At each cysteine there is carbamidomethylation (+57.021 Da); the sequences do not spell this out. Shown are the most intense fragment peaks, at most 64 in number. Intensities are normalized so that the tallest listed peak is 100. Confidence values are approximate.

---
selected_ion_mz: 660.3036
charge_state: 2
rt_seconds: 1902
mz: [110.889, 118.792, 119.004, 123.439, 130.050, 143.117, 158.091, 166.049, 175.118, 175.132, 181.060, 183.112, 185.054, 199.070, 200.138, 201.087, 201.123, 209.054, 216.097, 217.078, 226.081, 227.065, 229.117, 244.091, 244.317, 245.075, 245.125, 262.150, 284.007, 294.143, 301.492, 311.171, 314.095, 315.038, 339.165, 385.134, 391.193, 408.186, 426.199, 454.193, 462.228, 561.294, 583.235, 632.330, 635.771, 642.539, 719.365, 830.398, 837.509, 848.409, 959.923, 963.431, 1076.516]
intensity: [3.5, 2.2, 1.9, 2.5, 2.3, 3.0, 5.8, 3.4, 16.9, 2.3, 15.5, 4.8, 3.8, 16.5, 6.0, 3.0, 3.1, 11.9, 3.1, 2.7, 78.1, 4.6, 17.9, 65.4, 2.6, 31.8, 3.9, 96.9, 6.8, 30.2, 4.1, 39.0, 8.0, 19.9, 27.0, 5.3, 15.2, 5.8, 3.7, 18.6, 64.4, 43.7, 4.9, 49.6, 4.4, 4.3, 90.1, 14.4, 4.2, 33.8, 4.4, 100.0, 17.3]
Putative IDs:
1. ENIDESAVAESR, probability 0.99
Elemental formula: C52H86N16O24 | Calculated mass: 1318.6001 Da | Mass error: -5.6 ppm | Explained intensity: 78% | Species: Homo sapiens | Measured neutral mass: 1318.593 Da
Peak annotations: y1-17 = 158.091; y1 = 175.118; int(AE) = 201.087; int(ID-28) = 201.123; a2 = 216.097; b2-18 = 226.081; b2-17 = 227.065; int(ID) = 229.117; b2 = 244.091; int(DE) = 245.075; y2-17 = 245.125; y2 = 262.150; b3-18 = 339.165; y3 = 391.193; b4-18 = 454.193; y4 = 462.228; y5 = 561.294; b5-18 = 583.235; y6 = 632.330; y7 = 719.365; y8-18 = 830.398; y8 = 848.409; y9 = 963.431; y10 = 1076.516

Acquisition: This sample is of Homo sapiens origin. The technique used to fragment the peptides was HCD.